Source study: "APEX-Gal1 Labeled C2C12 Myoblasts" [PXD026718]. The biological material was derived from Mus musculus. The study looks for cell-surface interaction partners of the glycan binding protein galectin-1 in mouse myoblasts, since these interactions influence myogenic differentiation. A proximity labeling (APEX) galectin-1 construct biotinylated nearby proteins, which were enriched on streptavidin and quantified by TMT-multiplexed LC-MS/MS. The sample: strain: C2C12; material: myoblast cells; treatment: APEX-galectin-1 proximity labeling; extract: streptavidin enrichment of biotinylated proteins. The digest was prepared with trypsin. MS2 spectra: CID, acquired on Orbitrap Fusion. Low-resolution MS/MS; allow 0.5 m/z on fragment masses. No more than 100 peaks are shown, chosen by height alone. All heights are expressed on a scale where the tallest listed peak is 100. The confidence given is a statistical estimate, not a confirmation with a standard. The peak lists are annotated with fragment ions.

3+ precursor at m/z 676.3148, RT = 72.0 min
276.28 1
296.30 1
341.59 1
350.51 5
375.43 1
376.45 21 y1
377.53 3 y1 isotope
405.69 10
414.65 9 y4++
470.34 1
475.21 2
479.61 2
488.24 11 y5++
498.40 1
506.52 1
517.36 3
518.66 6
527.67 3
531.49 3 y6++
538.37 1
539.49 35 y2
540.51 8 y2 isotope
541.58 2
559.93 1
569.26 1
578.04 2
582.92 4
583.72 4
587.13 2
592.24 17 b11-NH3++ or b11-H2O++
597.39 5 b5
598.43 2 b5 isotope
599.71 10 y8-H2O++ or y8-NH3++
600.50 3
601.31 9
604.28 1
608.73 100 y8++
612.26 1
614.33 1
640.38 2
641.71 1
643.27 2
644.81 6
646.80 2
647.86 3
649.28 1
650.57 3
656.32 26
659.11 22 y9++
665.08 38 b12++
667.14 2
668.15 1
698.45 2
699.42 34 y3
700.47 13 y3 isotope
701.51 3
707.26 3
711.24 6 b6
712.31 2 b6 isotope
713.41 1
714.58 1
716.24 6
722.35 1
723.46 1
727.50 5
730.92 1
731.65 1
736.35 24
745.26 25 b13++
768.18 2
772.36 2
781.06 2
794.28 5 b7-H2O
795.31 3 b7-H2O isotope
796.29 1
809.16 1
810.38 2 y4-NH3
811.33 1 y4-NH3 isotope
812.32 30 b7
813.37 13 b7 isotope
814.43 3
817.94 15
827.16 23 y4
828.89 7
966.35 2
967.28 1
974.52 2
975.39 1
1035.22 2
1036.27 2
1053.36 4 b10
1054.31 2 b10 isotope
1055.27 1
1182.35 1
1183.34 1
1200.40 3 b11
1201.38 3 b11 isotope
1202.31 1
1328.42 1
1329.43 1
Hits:
  AEHC[Carbamidomethyl]VNTPGSFQC[Carbamidomethyl]YK[TMT6plex] 0.99
Modifications: carbamidomethylation on C4, carbamidomethylation on C13 and a TMT 6/10/11-plex tag on K15 | Formula: C84[13C]4H132N23[15N]O27S2 | Calculated mass: 2025.9240 Da | Error: -0.7 ppm | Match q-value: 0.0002 | Neutral mass: 2025.923 Da | Residues whose order the peaks leave open: A1-V5, P8-G9